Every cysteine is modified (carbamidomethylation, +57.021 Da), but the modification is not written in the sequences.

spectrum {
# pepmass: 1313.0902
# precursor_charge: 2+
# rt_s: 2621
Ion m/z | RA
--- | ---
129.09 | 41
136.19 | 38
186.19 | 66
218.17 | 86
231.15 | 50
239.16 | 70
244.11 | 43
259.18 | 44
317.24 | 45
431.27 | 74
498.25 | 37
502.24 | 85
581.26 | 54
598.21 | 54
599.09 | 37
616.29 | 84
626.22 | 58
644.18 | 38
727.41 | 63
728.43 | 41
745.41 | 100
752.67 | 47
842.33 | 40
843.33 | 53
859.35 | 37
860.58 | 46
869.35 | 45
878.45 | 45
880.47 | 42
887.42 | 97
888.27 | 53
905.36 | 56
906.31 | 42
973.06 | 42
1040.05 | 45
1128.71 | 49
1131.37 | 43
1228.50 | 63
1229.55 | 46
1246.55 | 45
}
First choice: EEFTHTCPEDKEIENTYANVAK (confidence 99%)
Modifications: only the fixed ones
Calculated monoisotopic mass: 2624.1701 Da
Precursor mass error: -1.6 ppm
Intensity explained: 60%
Cleavages seen: 11 of 21
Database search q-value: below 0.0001
Measured neutral mass: 2624.166 Da
Residues whose order the peaks leave open: F3-H5, P8-E9, K11-E14, N15-Y17, A21-K22
Annotation: 218.17 [y2], 317.24 [y3], 431.27 [y4], 502.24 [y5], 880.47 [y8], 259.18 [b2], 644.18 [b5], 745.41 [b6], 905.36 [b7], 1131.37 [b9], 1246.55 [b10], 129.09 [y1-H2O], 727.41 [b6-H2O], 887.42 [b7-H2O], 1228.50 [b10-H2O], 231.15 [a2], 616.29 [a5], 626.22 [b5-H2O or y11 2+], 136.19 [Imm-Y], 888.27 [b7-H2O isotope], 906.31 [b7 isotope], 1229.55 [b10-H2O isotope]

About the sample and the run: Derived from Homo sapiens. Recorded for this sample: run type: fraction series; strain: HCCLM3; material: cultured cells; health: hepatocellular carcinoma; medium: DMEM with 10% fetal bovine serum; extract: whole-cell lysate tryptic peptides, high-pH reversed-phase fractionated; fraction: 2. The proteins were cleaved with trypsin. Data were collected with HCD fragmentation on Q Exactive HF. Fragment masses are of low resolution, good to about 0.5 m/z.